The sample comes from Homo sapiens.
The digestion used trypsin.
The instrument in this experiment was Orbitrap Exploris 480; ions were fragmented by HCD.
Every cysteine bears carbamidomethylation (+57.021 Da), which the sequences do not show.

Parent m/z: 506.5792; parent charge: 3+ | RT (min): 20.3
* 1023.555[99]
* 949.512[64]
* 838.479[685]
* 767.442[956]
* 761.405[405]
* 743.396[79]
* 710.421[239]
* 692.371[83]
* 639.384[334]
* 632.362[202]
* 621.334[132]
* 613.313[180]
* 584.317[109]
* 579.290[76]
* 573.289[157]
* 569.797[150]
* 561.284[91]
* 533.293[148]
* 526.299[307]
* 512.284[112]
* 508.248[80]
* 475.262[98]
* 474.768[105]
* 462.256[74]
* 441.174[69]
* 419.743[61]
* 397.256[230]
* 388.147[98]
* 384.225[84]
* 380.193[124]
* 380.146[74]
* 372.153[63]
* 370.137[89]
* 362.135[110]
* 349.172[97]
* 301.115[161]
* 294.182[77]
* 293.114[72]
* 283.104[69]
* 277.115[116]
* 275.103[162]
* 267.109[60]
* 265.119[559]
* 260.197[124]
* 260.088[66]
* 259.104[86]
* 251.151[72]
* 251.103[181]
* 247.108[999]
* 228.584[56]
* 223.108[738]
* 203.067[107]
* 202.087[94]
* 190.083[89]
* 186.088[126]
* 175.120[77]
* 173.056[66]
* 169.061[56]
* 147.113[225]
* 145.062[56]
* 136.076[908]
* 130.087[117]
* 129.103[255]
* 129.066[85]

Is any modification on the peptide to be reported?
Yes. To be listed: deamidation on N4.

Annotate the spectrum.
y7 (767.44) | immonium Y (136.08) | internal-YS-CO (223.11) | y8 (838.48) | a2 (265.12) | y5 (639.38) | y4 (526.30) | y1-H2O (129.10) | y6 (710.42) | y3 (397.26) | y1 (147.11) | internal-YS (251.10) | y12++ (613.31) | b2-H2O (275.10) | internal-N[+0.9840]GQ (301.12) | y11++ (569.80) | internal-GQ (186.09) | internal-IEH (380.19) | y2 (260.20) | y1-NH3 (130.09) | y10++ (512.28) | b3-H2O (362.14) | internal-SN[+0.9840] (203.07) | y9-H2O++ (474.77) | y10 (1023.56) | y9-NH3++ (475.26) | internal-SN[+0.9840]GQ (388.15) | y11-NH3++ (561.28) | internal-AG (129.07) | y7++ (384.23) | b3 (380.15) | b2 (293.11) | internal-HL (251.15) | internal-N[+0.9840]G (173.06) | internal-SN[+0.9840]G (260.09) | y9-NH3 (949.51) | internal-N[+0.9840]GQA (372.15) | y8++ (419.74) | internal-EH (267.11) | internal-N[+0.9840]G-CO (145.06)

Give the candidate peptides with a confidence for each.
1) EYSN[+0.9840]GQAGAIEHLK	99%

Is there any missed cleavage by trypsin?
Missed sites: 0.

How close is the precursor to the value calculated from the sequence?
Calc. m/z 506.5792, error 0.0 ppm.

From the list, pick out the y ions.
y1, y2, y3, y4, y5, y6, y7, y8, y10, y11 and y12.

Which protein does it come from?
Centrosomal protein of 128 kDa (CEP128, Q6ZU80), residues 67 to 80.